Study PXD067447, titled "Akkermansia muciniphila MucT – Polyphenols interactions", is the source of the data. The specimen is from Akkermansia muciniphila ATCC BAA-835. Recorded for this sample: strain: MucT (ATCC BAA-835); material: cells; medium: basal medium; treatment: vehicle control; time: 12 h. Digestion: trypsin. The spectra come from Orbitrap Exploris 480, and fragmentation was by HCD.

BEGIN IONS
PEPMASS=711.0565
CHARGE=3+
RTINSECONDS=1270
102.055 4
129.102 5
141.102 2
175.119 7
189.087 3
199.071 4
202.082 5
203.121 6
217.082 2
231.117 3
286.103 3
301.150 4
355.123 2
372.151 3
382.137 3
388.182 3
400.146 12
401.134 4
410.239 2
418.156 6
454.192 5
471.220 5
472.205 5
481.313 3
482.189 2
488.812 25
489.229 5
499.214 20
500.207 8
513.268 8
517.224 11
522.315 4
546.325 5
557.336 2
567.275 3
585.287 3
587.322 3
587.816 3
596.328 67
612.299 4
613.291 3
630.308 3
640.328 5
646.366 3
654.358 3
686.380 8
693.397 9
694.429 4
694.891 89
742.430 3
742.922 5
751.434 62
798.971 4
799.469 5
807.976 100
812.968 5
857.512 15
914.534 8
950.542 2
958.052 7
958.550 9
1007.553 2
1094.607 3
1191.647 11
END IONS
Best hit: ESSNVILPAEDGKLRPHLR (prob. 99%)
Monoisotopic mass: 2130.1546 Da
Precursor error: -3.2 ppm
Explained intensity: 70%
Backbone bonds with an ion: 11 of 18
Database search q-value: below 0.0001
Protein match: L-glutamate gamma-semialdehyde dehydrogenase (Amuc_2066, B2UPA5)
Location: 132-150
Protein's organism: Akkermansia muciniphila
Observed mass: 2130.148 Da
Assignments:
* 807.976 = y14++
* 694.891 = y12++
* 751.434 = y13++
* 488.812 = y8++
* 499.214 = b5-H2O
* 857.512 = y15++
* 400.146 = b4-H2O
* 517.224 = b5
* 958.550 = y17++ 13C
* 914.534 = y16++
* 686.380 = y12-NH3++
* 958.052 = y17++
* 175.119 = y1
* 418.156 = b4
* 489.229 = a5
* 202.082 = int. SN
* 742.922 = y13-NH3++
* 546.325 = y9++
* 799.469 = y14-NH3++
* 199.071 = b2-H2O
* 612.299 = b6-H2O
* 522.315 = y4
* 798.971 = y14-H2O++
* 301.150 = int. SNV
* 401.134 = b4-NH3
* 102.055 = a1
* 742.430 = y13-H2O++
* 189.087 = a2
* 286.103 = b3-H2O
* 630.308 = b6
* 388.182 = int. SSNV
* 646.366 = y11++
* 217.082 = b2